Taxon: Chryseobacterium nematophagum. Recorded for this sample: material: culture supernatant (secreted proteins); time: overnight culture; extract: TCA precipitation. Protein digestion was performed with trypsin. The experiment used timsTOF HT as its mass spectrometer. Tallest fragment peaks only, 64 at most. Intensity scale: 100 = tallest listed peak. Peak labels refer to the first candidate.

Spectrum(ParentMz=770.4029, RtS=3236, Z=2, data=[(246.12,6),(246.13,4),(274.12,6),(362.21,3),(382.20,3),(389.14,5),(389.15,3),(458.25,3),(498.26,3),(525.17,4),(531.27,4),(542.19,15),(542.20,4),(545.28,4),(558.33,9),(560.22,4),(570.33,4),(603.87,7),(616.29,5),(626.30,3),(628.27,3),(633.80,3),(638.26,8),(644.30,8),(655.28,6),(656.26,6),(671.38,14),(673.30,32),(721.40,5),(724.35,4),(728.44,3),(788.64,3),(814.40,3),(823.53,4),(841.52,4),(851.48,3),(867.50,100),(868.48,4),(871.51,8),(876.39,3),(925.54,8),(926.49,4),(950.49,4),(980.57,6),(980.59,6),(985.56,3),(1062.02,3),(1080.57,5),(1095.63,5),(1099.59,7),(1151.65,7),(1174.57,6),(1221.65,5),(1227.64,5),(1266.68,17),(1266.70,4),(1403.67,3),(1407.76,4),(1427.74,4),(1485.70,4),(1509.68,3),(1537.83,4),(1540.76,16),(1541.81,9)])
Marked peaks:
570.33	y4+
671.38	y5+
867.50	y7+
980.59	y8+
1151.65	y10+
1266.68	y11+
274.12	b2+
560.22	b5+
673.30	b6+
542.20	b5-H2O+
655.28	b6-H2O+
656.26	b6-NH3+
246.12	a2+
362.21	int TLF
721.40	int PVTLFY
Plausible peptides:
1. SWDGNIPVTLFYK 0.99
PTMs: none
Formula: C74H106N16O20
Mass error: +9.3 ppm
Matched intensity: 47%
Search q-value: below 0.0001
Neutral mass: 1538.791 Da
Stretches of unproven order: S1-W2, G4-N5, P7-V8, L10-K13